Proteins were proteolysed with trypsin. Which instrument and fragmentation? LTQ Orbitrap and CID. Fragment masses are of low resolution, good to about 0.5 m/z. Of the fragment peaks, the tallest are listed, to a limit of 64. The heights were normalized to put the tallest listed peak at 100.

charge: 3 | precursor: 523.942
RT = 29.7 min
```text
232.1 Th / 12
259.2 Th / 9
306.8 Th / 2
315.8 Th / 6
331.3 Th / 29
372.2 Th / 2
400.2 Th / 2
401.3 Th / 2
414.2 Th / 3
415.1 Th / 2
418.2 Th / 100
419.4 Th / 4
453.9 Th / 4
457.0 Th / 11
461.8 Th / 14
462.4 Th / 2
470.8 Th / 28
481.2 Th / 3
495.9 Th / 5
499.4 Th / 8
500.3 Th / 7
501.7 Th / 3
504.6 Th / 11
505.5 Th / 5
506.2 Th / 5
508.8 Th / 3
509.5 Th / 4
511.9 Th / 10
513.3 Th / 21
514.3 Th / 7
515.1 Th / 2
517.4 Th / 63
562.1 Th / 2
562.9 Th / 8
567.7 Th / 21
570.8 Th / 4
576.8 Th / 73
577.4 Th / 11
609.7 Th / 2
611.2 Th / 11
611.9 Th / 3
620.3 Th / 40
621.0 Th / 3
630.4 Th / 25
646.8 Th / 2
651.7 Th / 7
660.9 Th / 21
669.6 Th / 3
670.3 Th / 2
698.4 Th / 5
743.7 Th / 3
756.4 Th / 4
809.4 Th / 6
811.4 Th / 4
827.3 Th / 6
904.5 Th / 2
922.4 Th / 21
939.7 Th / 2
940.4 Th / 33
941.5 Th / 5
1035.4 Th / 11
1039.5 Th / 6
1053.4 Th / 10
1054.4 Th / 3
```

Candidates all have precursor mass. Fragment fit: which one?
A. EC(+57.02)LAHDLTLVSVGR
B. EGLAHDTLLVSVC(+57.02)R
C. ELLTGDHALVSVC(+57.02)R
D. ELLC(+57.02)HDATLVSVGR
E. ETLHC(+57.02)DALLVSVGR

E. Counting the matched b and y ions gives 15 for A, 3 for B, 6 for C, 16 for D and 21 for E.

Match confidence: 0.99
Identified fragments:
418.2: y4
576.8: b10²⁺
517.4: y5
620.3: b11²⁺
940.4: b8
331.3: y3
470.8: b8²⁺
630.4: y6
567.7: b10-H2O²⁺
922.4: b8-H2O
660.9: b12-H2O²⁺
461.8: b8-H2O²⁺
232.1: y2
1035.4: b9-H2O
1053.4: b9
259.2: y5²⁺
499.4: y5-H2O
827.3: b7
698.4: b13²⁺
941.5: b8 isotope
419.4: y4 isotope
756.4: b6
1054.4: b9 isotope
414.2: b7²⁺
401.3: y4-NH3
400.2: y4-H2O